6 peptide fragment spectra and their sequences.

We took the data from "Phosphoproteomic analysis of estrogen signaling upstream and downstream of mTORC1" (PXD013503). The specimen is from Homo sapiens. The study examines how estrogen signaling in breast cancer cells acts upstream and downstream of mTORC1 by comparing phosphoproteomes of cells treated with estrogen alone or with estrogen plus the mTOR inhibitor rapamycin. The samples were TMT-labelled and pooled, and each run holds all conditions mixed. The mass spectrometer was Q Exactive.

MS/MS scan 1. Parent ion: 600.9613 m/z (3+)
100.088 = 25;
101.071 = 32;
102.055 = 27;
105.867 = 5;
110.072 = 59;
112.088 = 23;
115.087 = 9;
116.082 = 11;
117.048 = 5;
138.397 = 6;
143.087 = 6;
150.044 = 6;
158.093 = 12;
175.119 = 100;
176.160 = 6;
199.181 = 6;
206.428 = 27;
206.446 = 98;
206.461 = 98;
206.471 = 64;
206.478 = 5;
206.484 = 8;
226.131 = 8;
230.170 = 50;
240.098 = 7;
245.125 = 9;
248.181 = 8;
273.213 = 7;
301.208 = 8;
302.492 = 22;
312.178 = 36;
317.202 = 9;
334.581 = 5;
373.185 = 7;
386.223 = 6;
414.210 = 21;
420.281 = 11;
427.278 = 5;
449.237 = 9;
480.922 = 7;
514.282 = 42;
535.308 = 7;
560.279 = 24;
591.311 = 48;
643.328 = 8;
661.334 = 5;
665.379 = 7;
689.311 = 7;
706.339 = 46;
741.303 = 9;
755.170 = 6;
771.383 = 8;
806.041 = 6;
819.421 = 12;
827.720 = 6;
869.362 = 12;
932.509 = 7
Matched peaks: y1 +R = 175.119 | y2 +H = 312.178 | y3 +H = 449.237 | y5 +AA = 591.311 | y6 +D = 706.339 | y7 +L = 819.421 | y8 +L = 932.509 | b1 +(tmt)-S = 317.202 | b4 +S(ph)QE = 741.303 | b5 +Q = 869.362 | y1-17 = 158.093 | y6-17 = 689.311 | b2-98 = 386.223 | b3-98 = 514.282 | b4-98 = 643.328 | b5-98 = 771.383 | imm Q = 101.071 | imm E = 102.055 | imm H = 110.072 | imm R-17 = 112.088 | intact tag = 230.170
Proposed peptide: (tmt)-SS(ph)QEQLLDAAHHR, fairly confident; else (tmt)-S(ph)SQEQLLDAAHHR, doubtful
PTMs: a TMT 6/10/11-plex tag on the N-terminus and phosphorylation on S2
Explained intensity: 50%
Species: Homo sapiens

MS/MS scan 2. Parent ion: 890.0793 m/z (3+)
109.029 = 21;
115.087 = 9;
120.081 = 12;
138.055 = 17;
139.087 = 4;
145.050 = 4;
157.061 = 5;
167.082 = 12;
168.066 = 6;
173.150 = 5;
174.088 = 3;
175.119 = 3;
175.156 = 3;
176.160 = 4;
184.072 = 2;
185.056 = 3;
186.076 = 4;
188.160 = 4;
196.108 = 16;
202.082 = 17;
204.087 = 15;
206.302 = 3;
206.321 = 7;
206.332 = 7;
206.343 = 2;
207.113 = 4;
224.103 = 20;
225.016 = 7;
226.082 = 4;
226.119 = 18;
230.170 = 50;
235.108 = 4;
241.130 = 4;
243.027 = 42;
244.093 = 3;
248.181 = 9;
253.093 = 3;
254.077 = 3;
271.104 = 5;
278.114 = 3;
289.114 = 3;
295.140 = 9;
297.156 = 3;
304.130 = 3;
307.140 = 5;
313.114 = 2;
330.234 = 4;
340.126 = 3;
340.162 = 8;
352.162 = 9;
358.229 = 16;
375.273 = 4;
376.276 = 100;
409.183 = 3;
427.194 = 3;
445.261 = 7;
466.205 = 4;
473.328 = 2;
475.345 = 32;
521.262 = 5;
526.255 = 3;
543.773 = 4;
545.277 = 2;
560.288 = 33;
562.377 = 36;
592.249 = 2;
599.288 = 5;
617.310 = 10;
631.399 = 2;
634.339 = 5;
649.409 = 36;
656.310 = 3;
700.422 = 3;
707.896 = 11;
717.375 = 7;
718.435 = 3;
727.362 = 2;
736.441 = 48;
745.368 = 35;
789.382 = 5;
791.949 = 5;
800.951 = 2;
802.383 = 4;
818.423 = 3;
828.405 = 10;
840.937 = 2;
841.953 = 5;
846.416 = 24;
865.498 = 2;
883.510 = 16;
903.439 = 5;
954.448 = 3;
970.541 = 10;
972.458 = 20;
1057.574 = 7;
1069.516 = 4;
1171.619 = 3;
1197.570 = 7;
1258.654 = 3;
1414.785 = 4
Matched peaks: y1 +K(tmt) = 376.276 | y2 +V = 475.345 | y3 +S = 562.377 | y4 +S = 649.409 | y5 +S = 736.441 | y6 +F = 883.510 | y7 +S = 970.541 | y8 +S = 1057.574 | y9 +N = 1171.619 | y10 +S = 1258.654 | b1 +(tmt)-Q = 358.229 | b2 +S = 445.261 | b3 +D = 560.288 | b4 +G = 617.310 | b5 +Q = 745.368 | b6 +T = 846.416 | b7 +G = 903.439 | y4-18 = 631.399 | y5-18 = 718.435 | y6-18 = 865.498 | b5-18 = 727.362 | b6-18 = 828.405 | b8-98 = 972.458 | b9-98 = 1069.516 | b10-98 = 1197.570 | a1 = 330.234 | a5 = 717.375 | a6 = 818.423 | int NS-28 = 174.088 | int NS-18 = 184.072 | int NS = 202.082 | int SF-28 = 207.113 | int PQ = 226.119 | int SF = 235.108 | int SNS-18 = 271.104 | int SNS = 289.114 | int PQN = 340.162 | int PQNS = 427.194 | imm F = 120.081 | intact tag = 230.170
Proposed peptide: (tmt)-QSDGQTGS(ph)PQNSNSSFSSSVK(tmt) with an M+1 precursor, fairly confident
PTMs: a TMT 6/10/11-plex tag on the N-terminus, phosphorylation on S8 and a TMT 6/10/11-plex tag on K21
Explained intensity: 62%
Species: Homo sapiens

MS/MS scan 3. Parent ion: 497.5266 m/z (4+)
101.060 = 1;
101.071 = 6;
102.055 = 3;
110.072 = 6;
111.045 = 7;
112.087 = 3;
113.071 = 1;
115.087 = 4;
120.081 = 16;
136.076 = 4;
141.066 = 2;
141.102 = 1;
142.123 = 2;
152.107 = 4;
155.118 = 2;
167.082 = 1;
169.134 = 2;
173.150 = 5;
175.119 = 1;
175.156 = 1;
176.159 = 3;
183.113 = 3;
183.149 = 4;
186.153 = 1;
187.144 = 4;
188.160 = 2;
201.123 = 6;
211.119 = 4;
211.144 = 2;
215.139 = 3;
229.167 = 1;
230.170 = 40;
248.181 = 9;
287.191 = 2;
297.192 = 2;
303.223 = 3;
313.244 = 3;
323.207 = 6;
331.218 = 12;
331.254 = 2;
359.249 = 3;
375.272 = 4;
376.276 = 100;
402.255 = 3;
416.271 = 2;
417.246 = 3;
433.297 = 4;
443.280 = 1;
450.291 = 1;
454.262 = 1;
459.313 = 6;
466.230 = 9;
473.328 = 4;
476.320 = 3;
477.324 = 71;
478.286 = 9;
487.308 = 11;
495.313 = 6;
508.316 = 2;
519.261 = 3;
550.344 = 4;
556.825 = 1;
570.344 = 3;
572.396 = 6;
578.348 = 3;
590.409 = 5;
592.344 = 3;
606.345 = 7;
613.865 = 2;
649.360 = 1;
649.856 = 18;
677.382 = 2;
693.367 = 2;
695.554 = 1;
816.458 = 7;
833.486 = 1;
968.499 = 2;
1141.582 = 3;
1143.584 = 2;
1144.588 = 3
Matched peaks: y1 +K(tmt) = 376.276 | y2 +T = 477.324 | y3 +L = 590.409 | b1 +(tmt)-T = 331.218 | b2 +F = 478.286 | b3 +Q = 606.345 | b4 +A = 677.382 | b5 +R = 833.486 | b5^2 = 417.246 | y1-17 = 359.249 | y2-18 = 459.313 | y3-18 = 572.396 | y3-17^2 = 287.191 | b5-17 = 816.458 | b8-98^2 = 556.825 | b9-98^2 = 592.344 | b10-98^2 = 649.856 | a1 = 303.223 | a2 = 450.291 | a3 = 578.348 | int PL-28 = 183.149 | int LT-28 = 187.144 | int PL = 211.144 | int LT = 215.139 | imm Q = 101.071 | imm R-17 = 112.087 | imm F = 120.081 | intact tag = 230.170
Proposed peptide: (tmt)-TFQARPLS(ph)ADLTK(tmt) with an M+1 precursor, fairly confident
PTMs: a TMT 6/10/11-plex tag on the N-terminus, phosphorylation on S8 and a TMT 6/10/11-plex tag on K13
Explained intensity: 67%

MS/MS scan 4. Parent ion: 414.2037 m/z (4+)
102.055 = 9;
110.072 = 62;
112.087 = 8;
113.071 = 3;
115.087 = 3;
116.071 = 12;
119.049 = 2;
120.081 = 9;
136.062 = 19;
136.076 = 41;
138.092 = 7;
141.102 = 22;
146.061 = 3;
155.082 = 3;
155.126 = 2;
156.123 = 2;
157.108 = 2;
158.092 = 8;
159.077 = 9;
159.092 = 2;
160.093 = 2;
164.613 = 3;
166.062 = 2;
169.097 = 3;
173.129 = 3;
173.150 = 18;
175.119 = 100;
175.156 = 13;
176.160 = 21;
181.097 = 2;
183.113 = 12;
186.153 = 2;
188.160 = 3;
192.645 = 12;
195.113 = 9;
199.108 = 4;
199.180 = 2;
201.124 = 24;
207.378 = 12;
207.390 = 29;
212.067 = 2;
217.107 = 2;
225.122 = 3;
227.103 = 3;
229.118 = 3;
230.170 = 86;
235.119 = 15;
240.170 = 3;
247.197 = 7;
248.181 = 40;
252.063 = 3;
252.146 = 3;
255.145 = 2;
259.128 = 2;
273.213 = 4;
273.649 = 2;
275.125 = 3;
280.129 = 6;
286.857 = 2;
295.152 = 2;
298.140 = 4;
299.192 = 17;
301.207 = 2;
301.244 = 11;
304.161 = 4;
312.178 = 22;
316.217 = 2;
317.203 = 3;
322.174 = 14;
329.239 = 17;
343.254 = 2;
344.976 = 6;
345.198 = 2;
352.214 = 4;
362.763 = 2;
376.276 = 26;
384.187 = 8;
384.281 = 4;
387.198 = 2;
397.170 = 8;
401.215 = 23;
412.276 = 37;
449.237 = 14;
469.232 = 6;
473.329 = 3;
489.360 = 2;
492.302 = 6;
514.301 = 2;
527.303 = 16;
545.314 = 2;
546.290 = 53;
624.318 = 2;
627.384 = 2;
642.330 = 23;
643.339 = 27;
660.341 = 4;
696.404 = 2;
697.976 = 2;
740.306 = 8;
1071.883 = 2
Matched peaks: y1 +R = 175.119 | y2 +H = 312.178 | y3 +H = 449.237 | y3^2 = 225.122 | y4 +P = 546.290 | y4^2 = 273.649 | y5 +P = 643.339 | y5^2 = 322.174 | b1 +(tmt)-S(ph) = 397.170 | b4 +LDD = 740.306 | y1-18 = 157.108 | y1-17 = 158.092 | y2-17 = 295.152 | b2-98 = 412.276 | b3-98 = 527.303 | b4-98 = 642.330 | int PPHH = 469.232 | imm H = 110.072 | imm R-17 = 112.087 | intact tag = 230.170
Proposed peptide: (tmt)-S(ph)LDDLSAPPHHR, confident
PTMs: a TMT 6/10/11-plex tag on the N-terminus and phosphorylation on S1
Explained intensity: 46%
Species: Homo sapiens

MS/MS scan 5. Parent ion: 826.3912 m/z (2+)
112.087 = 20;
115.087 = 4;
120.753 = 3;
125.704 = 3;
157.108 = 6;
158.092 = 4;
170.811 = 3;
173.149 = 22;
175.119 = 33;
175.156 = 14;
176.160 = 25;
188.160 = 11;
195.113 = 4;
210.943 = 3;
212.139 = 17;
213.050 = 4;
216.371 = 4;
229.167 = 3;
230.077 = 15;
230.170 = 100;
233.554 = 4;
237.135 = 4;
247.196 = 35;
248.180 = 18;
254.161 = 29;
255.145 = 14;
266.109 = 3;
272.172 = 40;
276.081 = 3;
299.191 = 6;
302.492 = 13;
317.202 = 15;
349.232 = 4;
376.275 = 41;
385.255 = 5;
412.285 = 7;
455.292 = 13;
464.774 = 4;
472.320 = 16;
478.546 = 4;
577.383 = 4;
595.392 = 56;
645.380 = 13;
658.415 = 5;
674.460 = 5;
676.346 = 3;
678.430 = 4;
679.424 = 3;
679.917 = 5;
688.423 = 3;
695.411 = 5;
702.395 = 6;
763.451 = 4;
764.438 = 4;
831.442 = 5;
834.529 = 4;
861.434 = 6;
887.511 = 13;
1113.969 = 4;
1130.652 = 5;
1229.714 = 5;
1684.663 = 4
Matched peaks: y1 +R = 175.119 | y2 +P = 272.172 | y3 +L = 385.255 | y5 +PL = 595.392 | y1-18 = 157.108 | y1-17 = 158.092 | y2-18 = 254.161 | y2-17 = 255.145 | y6-98 = 678.430 | y7-98 = 834.529 | b2-98 = 455.292 | imm R-17 = 112.087 | intact tag = 230.170 | y6-98 iso1 = 679.424
Proposed peptide: (tmt)-S(ph)RS(ph)RT(ph)PLLPR, confident
PTMs: a TMT 6/10/11-plex tag on the N-terminus, phosphorylation on S1, phosphorylation on S3 and phosphorylation on T5
Explained intensity: 45%
Species: Homo sapiens

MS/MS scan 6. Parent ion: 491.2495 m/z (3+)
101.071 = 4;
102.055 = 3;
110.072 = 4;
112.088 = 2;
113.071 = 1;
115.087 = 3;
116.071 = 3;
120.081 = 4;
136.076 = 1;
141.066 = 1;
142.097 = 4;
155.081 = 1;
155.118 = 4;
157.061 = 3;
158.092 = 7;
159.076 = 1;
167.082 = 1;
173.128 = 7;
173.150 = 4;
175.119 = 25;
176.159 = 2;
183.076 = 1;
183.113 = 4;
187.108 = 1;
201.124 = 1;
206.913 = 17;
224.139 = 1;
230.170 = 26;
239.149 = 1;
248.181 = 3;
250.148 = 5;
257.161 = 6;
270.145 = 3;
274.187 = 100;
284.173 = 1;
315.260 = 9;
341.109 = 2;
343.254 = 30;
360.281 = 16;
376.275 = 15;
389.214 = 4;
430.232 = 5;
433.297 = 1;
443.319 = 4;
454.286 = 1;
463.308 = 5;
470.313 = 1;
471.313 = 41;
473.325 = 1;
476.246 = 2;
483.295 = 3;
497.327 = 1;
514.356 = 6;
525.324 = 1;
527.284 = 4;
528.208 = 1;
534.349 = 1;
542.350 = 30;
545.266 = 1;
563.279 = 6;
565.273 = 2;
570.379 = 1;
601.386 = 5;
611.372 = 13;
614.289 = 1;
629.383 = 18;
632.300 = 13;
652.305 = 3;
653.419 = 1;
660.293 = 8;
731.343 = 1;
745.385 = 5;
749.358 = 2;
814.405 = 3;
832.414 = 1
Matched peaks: y1 +R = 175.119 | y2 +V = 274.187 | y3 +D = 389.214 | y4 +S = 476.246 | y5 +S = 563.279 | b1 +(tmt)-L = 343.254 | b2 +Q = 471.313 | b3 +A = 542.350 | b4 +S = 629.383 | y1-17 = 158.092 | y2-17 = 257.161 | y5-18 = 545.266 | y6-98 = 632.300 | y7-98 = 745.385 | y8-98 = 832.414 | b2-17 = 454.286 | b3-17 = 525.324 | b4-18 = 611.372 | a1 = 315.260 | a2 = 443.319 | a3 = 514.356 | a4 = 601.386 | int AS-18 = 141.066 | int AS = 159.076 | int SL-28 = 173.128 | int SL-18 = 183.113 | int SL = 201.124 | imm Q = 101.071 | imm R-17 = 112.088 | intact tag = 230.170
Proposed peptide: (tmt)-LQASLS(ph)SSDVR, fairly confident; else (tmt)-LQASLSS(ph)SDVR, doubtful
PTMs: a TMT 6/10/11-plex tag on the N-terminus and phosphorylation on S6
Explained intensity: 71%
Species: Homo sapiens